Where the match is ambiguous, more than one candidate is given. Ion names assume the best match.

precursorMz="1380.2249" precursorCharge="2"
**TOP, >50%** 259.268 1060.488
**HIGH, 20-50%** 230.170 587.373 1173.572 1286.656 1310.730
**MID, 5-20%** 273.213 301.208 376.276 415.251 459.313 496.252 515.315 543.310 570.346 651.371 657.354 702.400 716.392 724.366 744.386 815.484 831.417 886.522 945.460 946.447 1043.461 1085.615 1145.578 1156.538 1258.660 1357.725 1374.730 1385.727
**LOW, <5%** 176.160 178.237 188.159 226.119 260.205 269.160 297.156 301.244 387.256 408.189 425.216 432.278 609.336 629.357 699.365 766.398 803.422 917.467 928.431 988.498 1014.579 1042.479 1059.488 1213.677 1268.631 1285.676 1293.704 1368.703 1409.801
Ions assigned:
376.28: y1
651.37: y3
766.40: y4
1374.73: y11
301.21: b1
415.25: b2
543.31: b3
657.35: b4
744.39: b5
831.42: b6
945.46: b7
1060.49: b8
1173.57: b9
1286.66: b10
1385.73: b11
459.31: y2-CH4SO
587.37: y3-CH4SO
702.40: y4-CH4SO
815.48: y5-CH4SO
886.52: y6-CH4SO
1014.58: y7-CH4SO
1085.62: y8-CH4SO
1213.68: y10-CH4SO
1310.73: y11-CH4SO
1409.80: y12-CH4SO
928.43: b7-NH3
1042.48: b8-H2O
1043.46: b8-NH3
1156.54: b9-NH3
1368.70: b11-NH3
273.21: a1
387.26: a2
515.32: a3
629.36: a4
716.39: a5
803.42: a6
917.47: a7
1145.58: a9
1258.66: a10
1357.73: a11
226.12: int(PGA)
297.16: int(PGAA)
425.22: int(PGAAQ)
496.25: int(PGAAQA)
230.17: whole tag
Sequences that fit:
1. [TMT6plex]-ANQNSSNDLLVPGAAQAIDQM[Oxidation]K[TMT6plex] (confidence 0.99)
Explained intensity: 76%
Bonds covered: 14 of 21
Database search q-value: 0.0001
Species: Bacillus subtilis
Neutral mass: 2758.435 Da

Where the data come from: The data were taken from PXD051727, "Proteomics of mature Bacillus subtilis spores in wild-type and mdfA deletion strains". The sample was obtained from Bacillus subtilis PY79. Recorded for this sample: strain: PY79; material: mature spores; extract: high pH reversed-phase peptide fraction; fraction: 3. Digestion: trypsin. Instrument = Orbitrap Fusion.